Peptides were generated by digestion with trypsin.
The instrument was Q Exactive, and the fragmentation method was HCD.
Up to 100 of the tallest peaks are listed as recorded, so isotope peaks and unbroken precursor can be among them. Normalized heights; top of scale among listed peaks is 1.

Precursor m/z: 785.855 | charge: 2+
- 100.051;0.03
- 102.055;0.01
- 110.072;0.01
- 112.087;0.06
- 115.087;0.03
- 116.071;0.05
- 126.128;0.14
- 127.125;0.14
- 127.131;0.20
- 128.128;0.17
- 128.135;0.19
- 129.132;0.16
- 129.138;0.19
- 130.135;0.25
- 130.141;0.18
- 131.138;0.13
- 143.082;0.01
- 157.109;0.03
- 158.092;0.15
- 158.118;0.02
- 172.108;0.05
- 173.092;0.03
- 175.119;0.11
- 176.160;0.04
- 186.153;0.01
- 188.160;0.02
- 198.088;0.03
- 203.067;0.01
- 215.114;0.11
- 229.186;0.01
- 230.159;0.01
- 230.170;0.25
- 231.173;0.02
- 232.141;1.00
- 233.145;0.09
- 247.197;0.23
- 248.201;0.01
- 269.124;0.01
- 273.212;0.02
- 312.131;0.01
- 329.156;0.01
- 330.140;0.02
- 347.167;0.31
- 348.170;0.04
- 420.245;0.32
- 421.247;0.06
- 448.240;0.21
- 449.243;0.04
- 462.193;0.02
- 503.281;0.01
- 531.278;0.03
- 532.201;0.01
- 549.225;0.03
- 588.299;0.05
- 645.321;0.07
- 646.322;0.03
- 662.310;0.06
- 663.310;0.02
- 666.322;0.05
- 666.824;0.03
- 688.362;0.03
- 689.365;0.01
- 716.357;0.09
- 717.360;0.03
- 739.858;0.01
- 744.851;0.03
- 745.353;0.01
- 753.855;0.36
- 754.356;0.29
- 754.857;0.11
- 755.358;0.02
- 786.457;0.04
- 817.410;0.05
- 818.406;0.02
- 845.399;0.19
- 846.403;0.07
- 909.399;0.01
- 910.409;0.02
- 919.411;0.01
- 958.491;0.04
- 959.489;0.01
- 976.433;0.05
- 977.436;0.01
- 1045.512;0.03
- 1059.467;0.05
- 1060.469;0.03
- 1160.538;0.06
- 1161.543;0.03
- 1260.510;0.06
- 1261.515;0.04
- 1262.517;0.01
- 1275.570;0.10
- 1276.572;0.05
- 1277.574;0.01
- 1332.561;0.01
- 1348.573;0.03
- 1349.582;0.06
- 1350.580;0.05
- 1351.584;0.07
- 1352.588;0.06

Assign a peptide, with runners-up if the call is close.
(tmt)-W(diox)M(ox)GGAELSDDGR, highly likely, 90%

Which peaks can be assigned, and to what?
Imm-E = 102.06, Imm-R-NH3 = 112.09, reporter = 126.13, reporter = 127.13, reporter = 127.13, reporter = 128.13, reporter = 128.14, reporter = 129.13, reporter = 129.14, reporter = 130.14, reporter = 130.14, reporter = 131.14, y1-H2O = 157.11, y1-NH3 = 158.09, y1 = 175.12, internal SD = 203.07, y2-NH3 = 215.11, whole tag = 230.17, whole tag isotope = 231.17, y2 = 232.14, y2 isotope = 233.15, y3-H2O = 329.16, y3-NH3 = 330.14, y3 = 347.17, y3 isotope = 348.17, a1 = 420.25, a1 isotope = 421.25, b1 = 448.24, b1 isotope = 449.24, y4 = 462.19, b2-CH4SO = 531.28, y5-NH3 = 532.20, y5 = 549.23, b3-CH4SO = 588.30, b4-CH4SO = 645.32, b4-CH4SO isotope = 646.32, y6 = 662.31, y6 isotope = 663.31, b5-CH4SO = 716.36, b5-CH4SO isotope = 717.36, precursor-CH4SO++ = 753.86, precursor-CH4SO++ isotope = 754.36, precursor-CH4SO++ 2nd isotope = 754.86, precursor-CH4SO++ 3rd isotope = 755.36, b6-CH4SO = 845.40, b6-CH4SO isotope = 846.40, b6 = 909.40, y9 = 919.41, y10 = 976.43, y10 isotope = 977.44, b8-CH4SO = 1045.51, y11-CH4SO = 1059.47, y11-CH4SO isotope = 1060.47, b9-CH4SO = 1160.54, b9-CH4SO isotope = 1161.54, b10-CH4SO = 1275.57, b10-CH4SO isotope = 1276.57, b10-CH4SO 2nd isotope = 1277.57

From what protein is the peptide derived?
Prolyl endopeptidase (Prep, Q9QUR6), residues 234 to 245.

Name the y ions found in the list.
y1, y2, y3, y4, y5, y6, y9 and y10.